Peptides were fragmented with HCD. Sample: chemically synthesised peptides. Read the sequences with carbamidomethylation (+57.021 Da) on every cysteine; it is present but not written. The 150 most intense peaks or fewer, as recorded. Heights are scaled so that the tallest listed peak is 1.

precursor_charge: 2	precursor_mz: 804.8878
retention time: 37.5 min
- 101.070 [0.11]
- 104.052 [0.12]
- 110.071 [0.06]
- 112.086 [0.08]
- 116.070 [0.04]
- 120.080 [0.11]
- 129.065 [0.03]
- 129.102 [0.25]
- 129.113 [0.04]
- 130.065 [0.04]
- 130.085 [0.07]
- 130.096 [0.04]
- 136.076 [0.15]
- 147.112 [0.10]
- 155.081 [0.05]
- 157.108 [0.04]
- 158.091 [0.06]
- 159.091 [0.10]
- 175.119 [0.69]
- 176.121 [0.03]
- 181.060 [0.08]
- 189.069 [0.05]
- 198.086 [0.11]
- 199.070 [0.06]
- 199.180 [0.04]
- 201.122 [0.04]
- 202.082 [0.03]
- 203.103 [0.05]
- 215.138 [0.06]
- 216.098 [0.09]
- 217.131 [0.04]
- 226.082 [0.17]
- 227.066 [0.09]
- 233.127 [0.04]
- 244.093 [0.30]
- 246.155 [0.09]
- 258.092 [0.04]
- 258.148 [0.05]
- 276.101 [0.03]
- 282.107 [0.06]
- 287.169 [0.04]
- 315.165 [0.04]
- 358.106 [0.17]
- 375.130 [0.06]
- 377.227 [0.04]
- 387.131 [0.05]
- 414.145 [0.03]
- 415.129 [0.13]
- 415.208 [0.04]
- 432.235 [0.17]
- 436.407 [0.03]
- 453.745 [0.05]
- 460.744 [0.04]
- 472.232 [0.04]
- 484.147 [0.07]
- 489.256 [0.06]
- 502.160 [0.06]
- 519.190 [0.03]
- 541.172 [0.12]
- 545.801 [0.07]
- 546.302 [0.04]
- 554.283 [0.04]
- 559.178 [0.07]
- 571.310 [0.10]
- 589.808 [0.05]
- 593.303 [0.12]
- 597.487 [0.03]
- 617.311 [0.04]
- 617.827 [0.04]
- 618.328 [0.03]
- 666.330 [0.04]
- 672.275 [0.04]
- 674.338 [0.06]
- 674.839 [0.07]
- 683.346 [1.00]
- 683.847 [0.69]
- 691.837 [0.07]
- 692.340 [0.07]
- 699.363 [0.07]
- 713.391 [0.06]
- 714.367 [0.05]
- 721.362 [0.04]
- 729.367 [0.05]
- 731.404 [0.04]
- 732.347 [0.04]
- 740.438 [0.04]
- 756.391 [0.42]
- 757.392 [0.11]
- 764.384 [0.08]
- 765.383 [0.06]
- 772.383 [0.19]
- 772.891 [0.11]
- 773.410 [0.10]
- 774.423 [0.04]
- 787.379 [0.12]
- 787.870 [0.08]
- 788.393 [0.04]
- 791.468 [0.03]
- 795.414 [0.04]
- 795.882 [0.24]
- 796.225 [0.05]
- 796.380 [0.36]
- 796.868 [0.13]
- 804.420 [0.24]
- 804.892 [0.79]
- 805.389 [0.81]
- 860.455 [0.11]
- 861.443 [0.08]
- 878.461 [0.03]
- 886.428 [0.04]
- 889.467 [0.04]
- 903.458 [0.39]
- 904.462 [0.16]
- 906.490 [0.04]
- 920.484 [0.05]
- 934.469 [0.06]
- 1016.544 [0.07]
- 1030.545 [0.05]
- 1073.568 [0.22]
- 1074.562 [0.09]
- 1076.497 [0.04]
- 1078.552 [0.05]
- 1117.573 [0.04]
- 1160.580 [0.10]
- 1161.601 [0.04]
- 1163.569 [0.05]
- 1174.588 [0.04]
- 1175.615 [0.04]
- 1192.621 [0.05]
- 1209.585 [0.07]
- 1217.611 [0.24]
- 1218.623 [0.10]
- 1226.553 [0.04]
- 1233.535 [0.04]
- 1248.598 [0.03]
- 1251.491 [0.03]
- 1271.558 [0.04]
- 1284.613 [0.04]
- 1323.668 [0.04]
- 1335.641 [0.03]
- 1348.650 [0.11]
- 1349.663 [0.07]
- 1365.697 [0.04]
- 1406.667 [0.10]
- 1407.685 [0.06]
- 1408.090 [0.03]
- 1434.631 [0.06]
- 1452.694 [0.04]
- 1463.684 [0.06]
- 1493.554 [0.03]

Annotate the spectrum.
y1 (175.119); y2 (246.155); y3 (432.235); y6 (773.410); y7 (920.484); y7 2+ (460.744); y9 2+ (545.801); y11 2+ (617.827); y12 (1365.697); y12 2+ (683.346); b2 (244.093); b3 (375.130); b5 (519.190); b13 (1434.631); y1-H2O (157.108); y1-NH3 (158.091); y3-NH3 (415.208); y4-NH3 (571.310); y5-NH3 (699.363); y6-NH3 (756.391); y7-NH3 (903.458); y8-NH3 (1016.544); y9-NH3 (1073.568); y10-NH3 (1160.580); y11-NH3 (1217.611); y12-NH3 (1348.650); y12-H2O 2+ (674.338); y12-NH3 2+ (674.839); y13-NH3 (1463.684); y13-NH3 2+ (732.347); b2-H2O (226.082); b2-NH3 (227.066); b3-NH3 (358.106); b4-H2O (414.145); b4-NH3 (415.129); b5-NH3 (502.160); b6-NH3 (559.178); b7-NH3 (672.275); a1 (101.070); a2 (216.098); a13 (1406.667); p-H2O 2+ (795.882); p-NH3 2+ (796.380); p 2+ (804.892); internal-MG (189.069); internal-GSG (202.082); internal-MGS-H2O (258.092); internal-MGS (276.101); internal-GSGL (315.165); internal-FGQR (489.256); Imm-M (104.052); Imm-R-NH3 (112.086); Imm-F (120.080); Imm-R (129.113); Imm-W (159.091); y1 13C (176.121); y9 2+ 13C (546.302); y11 2+ 13C (618.328); y12 2+ 13C (683.847); y6-NH3 13C (757.392); p 2+ 13C (805.389); y7-NH3 13C (904.462); y11-NH3 13C (1218.623); y12-NH3 13C (1349.663)

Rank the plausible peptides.
QDMGSGLFGQRWAR
Chance of being right: 0.99